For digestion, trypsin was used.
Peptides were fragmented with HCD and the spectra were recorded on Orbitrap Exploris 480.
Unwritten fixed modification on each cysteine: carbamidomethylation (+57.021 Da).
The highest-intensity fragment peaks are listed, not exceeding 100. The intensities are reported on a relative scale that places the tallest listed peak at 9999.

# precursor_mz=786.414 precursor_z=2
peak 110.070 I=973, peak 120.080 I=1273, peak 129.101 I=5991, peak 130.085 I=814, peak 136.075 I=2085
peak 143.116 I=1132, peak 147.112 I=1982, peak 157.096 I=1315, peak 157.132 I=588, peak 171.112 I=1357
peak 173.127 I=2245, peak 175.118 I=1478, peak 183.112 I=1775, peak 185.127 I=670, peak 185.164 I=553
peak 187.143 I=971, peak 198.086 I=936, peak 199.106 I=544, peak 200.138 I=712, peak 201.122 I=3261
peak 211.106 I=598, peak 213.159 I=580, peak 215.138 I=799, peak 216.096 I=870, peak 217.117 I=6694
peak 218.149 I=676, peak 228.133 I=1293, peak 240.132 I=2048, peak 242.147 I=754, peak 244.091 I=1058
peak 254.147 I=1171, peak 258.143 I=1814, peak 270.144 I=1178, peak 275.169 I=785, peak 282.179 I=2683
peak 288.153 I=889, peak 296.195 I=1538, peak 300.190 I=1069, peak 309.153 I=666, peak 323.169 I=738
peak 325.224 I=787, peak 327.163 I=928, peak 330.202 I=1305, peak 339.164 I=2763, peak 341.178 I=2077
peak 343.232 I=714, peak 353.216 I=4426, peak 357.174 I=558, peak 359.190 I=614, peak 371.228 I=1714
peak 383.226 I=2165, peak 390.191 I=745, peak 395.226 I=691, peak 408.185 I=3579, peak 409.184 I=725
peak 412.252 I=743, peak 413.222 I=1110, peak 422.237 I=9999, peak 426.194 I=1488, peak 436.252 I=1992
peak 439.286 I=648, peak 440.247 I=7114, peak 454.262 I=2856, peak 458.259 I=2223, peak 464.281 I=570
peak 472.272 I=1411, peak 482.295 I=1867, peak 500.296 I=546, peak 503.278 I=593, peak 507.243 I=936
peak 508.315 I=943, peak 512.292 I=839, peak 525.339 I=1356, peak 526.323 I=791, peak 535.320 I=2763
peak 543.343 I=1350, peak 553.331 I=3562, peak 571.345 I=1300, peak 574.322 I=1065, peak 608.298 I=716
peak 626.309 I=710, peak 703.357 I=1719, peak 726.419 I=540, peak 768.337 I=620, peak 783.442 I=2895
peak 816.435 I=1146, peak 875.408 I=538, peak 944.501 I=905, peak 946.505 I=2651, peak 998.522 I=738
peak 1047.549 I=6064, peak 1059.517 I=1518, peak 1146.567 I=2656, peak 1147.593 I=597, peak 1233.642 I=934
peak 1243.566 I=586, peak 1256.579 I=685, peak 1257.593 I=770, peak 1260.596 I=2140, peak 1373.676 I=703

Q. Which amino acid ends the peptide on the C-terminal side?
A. Arginine, written R.

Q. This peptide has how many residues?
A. The peptide has 14 residues.

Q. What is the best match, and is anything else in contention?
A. [-17.0265]-QVQSVTYGTIVHTR
ID confidence: 0.99

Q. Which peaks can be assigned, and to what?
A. 110.070 imm H, 136.075 imm Y, 175.118 y1, 183.112 a2, 211.106 b2, 270.144 int(SVT-H2O), 288.153 int(SVT), 339.164 b3, 371.228 int(GTIV), 408.185 b4-H2O, 413.222 y3, 426.194 b4, 512.292 y4, 608.298 b6-H2O, 626.309 b6, 726.419 y6, 783.442 y7, 946.505 y8, 1047.549 y9, 1233.642 y11

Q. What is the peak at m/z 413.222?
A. At m/z 413.222 the ion is y3, which denotes the last 3 residues (HTR), charge 1+.

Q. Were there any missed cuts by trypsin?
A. The peptide contains none.

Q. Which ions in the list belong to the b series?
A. b2, b3, b4 and b6.